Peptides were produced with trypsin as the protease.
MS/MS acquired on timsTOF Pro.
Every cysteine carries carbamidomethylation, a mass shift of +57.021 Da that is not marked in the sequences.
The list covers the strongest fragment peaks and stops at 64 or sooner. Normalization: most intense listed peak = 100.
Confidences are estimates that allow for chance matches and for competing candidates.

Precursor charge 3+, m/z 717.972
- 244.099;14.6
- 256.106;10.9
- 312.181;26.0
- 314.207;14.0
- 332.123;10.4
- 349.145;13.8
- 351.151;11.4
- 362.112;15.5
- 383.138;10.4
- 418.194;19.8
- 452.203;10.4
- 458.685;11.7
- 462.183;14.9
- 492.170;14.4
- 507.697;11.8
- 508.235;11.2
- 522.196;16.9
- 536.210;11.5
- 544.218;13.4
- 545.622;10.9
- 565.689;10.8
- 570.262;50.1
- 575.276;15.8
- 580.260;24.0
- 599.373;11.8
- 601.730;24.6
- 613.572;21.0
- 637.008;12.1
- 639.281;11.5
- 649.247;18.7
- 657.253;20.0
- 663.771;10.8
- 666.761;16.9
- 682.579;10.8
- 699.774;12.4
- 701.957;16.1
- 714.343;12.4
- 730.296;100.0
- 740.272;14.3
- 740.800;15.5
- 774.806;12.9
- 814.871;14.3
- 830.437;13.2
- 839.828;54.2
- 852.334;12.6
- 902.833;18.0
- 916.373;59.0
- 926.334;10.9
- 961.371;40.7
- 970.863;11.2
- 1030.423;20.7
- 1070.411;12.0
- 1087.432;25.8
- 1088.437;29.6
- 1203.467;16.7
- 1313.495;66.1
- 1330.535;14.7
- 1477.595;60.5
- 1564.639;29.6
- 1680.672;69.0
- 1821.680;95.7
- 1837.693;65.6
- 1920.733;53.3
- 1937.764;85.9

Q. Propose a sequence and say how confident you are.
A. TIVCNSFQDGNWCEEHR
Confidence in the match: 99%
Next best: none close

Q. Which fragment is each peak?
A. 312.18 is y2 | 314.21 is b3 | 362.11 is internal-CNS | 458.69 is y6^2 | 544.22 is y8^2 | 570.26 is y4 | 601.73 is y9^2 | 613.57 is y14^3 | 657.25 is y10-NH3^2 | 730.30 is y5 | 839.83 is y13^2 | 916.37 is y6 | 1030.42 is y7 | 1070.41 is y8-NH3 | 1087.43 is y8 | 1088.44 is y8 isotope | 1313.50 is y10-NH3 | 1330.54 is y10 | 1477.60 is y11 | 1564.64 is y12 | 1821.68 is y14-NH3 | 1920.73 is y15-NH3 | 1937.76 is y15